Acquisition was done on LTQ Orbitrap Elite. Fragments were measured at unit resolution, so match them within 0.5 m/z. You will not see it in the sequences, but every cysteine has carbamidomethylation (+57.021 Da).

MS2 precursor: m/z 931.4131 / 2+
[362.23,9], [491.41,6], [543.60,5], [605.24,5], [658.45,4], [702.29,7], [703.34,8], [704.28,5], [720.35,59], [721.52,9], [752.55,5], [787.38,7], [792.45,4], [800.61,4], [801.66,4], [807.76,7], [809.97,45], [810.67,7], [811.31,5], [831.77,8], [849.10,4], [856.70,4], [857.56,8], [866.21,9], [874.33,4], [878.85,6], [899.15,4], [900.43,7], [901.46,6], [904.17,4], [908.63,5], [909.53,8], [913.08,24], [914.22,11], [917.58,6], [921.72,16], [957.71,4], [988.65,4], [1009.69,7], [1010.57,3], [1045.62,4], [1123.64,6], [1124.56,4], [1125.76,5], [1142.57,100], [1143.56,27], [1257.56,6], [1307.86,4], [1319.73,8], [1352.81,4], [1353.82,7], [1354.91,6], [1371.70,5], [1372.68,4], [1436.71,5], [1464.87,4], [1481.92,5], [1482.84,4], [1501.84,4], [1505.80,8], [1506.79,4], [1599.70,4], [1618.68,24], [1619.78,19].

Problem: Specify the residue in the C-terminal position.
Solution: Lysine (K)

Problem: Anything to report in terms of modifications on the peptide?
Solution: Yes, this peptide has ammonia loss on the N-terminus.

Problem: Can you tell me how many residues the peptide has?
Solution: It has 17 residues.

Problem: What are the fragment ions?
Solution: b3 362.23; b4 491.41; b5 605.24; y6 658.45; b6-H2O 702.29; b6-NH3 703.34; b6 720.35; b6+i 721.52; y7 787.38; b15(2+) 809.97; b8 874.33; y9 988.65; y10 1045.62; y11 1142.57; y11+i 1143.56; y12 1257.56; y13 1371.70; b14 1505.80; b14+i 1506.79; b15 1618.68; b15+i 1619.78

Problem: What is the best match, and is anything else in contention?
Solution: (-nh3)-QHLENDPGSNEDADIPK
Confidence: near certain
Not ruled out: none close